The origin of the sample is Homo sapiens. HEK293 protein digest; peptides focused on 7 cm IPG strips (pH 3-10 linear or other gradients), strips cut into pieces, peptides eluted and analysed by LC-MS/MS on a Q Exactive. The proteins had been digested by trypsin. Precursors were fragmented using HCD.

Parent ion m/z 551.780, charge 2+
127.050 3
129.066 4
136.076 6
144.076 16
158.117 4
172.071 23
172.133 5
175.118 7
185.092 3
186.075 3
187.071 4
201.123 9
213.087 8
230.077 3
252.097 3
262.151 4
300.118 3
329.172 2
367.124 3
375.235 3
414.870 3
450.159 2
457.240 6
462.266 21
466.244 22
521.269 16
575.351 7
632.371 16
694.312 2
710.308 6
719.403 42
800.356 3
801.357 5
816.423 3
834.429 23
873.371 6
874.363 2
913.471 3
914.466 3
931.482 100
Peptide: [Carbamyl]-QPDSGISSIR
Estimated confidence: very strong, 99%
Intensity explained: 80%
Protein: Dolichyl-diphosphooligosaccharide--protein glycosyltransferase subunit 1 (RPN1, P04843)
Location: 269-278
Organism: Homo sapiens
Observed mass: 1101.545 Da
Order not fixed by the main ion series: S8-I9
Fragment assignments: 931.482: y9, 719.403: y7, 172.071: b1, 834.429: y8, 466.244: y9 2+, 462.266: y4, 144.076: a1, 632.371: y6, 201.123: internal-IS, 213.087: internal-PD, 575.351: y5, 175.118: y1, 457.240: y9-H2O 2+, 710.308: b7-H2O, 185.092: internal-PD-CO, 816.423: y8-H2O, 375.235: y3, 367.124: b3-NH3, 300.118: internal-PDS, 252.097: b2-NH3, 913.471: y9-H2O